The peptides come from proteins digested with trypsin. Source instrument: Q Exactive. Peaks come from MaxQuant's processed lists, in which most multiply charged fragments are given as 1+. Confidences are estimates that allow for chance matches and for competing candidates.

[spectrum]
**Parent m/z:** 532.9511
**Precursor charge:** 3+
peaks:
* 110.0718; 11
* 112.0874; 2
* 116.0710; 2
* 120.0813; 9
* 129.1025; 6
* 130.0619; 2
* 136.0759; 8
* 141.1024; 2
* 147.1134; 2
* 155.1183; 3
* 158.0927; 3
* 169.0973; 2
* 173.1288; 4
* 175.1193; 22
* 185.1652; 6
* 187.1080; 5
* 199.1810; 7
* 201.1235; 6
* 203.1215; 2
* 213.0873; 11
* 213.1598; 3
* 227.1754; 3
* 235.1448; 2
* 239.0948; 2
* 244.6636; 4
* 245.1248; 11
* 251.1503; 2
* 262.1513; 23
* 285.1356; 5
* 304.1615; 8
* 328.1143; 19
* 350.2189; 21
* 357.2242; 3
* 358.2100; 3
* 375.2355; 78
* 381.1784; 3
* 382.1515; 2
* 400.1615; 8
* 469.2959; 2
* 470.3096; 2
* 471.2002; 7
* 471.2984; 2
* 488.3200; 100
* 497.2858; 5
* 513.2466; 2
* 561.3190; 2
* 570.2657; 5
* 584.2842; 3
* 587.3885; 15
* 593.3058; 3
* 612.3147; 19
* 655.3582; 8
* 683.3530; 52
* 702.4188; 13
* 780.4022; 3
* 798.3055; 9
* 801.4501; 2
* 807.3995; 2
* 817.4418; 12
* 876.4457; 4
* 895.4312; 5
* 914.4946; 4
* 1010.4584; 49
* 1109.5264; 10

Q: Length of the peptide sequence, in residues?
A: The peptide is 14 residues long.

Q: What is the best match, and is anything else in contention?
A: VIHFDAPDDVIISR (confidence 99%)

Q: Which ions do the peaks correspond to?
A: 175.1193 [y1], 262.1513 [y2], 375.2355 [y3], 488.3200 [y4], 244.6636 [y4++], 587.3885 [y5], 702.4188 [y6], 817.4418 [y7], 914.4946 [y8], 213.1598 [b2], 350.2189 [b3], 497.2858 [b4], 612.3147 [b5], 683.3530 [b6], 780.4022 [b7], 895.4312 [b8], 1010.4584 [b9], 1109.5264 [b10], 158.0927 [y1-NH3], 245.1248 [y2-NH3], 357.2242 [y3-H2O], 358.2100 [y3-NH3], 470.3096 [y4-H2O], 185.1652 [a2], 469.2959 [a4], 655.3582 [a6], 141.1024 [int(AP-CO)], 169.0973 [int(AP)], 173.1288 [int(IS-CO)], 199.1810 [int(II-CO)], 201.1235 [int(IS)], 213.0873 [int(PD)], 227.1754 [int(II)], 251.1503 [int(IH)], 285.1356 [int(HF)], 328.1143 [int(PDD)], 400.1615 [int(HFD)], 471.2002 [int(HFDA)], 513.2466 [int(IHFD)], 110.0718 [Imm-H], 112.0874 [Imm-R-NH3], 120.0813 [Imm-F]

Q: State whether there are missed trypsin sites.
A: Zero.

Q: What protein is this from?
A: Adenylate kinase, putative (Tb10.70.5150, Q38BZ2), residues 106 to 119.